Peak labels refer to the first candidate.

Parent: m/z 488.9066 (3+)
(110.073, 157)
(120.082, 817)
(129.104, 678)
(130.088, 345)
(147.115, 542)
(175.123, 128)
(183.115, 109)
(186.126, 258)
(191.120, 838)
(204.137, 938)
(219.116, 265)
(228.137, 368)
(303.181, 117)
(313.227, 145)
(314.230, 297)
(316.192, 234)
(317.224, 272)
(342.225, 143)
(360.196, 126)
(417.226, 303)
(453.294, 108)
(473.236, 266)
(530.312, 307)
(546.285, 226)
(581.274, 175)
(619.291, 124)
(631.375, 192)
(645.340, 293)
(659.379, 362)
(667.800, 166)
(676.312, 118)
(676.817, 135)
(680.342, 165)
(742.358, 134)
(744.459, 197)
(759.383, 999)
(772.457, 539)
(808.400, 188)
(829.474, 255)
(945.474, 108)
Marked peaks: 110.073 (immonium H), 175.123 (y1), 228.137 (b2), 473.236 (y7(2+)), 581.274 (y4), 619.291 (y9(2+)), 667.800 (y10-NH3(2+)), 676.312 (y10(2+)), 676.817 (y10(2+) iso1), 680.342 (y5), 808.400 (y6)
ID: LNYEHQVENYR
Confidence in the match: fairly high
Mods: none
Molecular formula: C64H93N19O21
Precursor error: +12.7 ppm
Bonds covered: 7 of 10
Neutral mass: 1463.698 Da
Likely interfering peptide: AFNDLNAGR/2 at m/z 489.25, with 219.116 (b2), 303.181 (y3), 417.226 (y4), 530.312 (y5), 645.340 (y6), 759.383 (y7)

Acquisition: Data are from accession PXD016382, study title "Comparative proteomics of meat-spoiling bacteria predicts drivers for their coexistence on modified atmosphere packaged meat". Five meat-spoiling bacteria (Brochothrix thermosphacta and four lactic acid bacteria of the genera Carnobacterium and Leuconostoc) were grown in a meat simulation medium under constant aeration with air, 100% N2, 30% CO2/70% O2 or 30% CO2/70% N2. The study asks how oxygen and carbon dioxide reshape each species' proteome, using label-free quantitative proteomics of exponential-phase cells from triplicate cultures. Sample conditions: material: bacterial cells; medium: meat simulation medium; time: exponential growth phase. Digested with trypsin. Mass spectrometer Q Exactive HF-X, fragmentation HCD.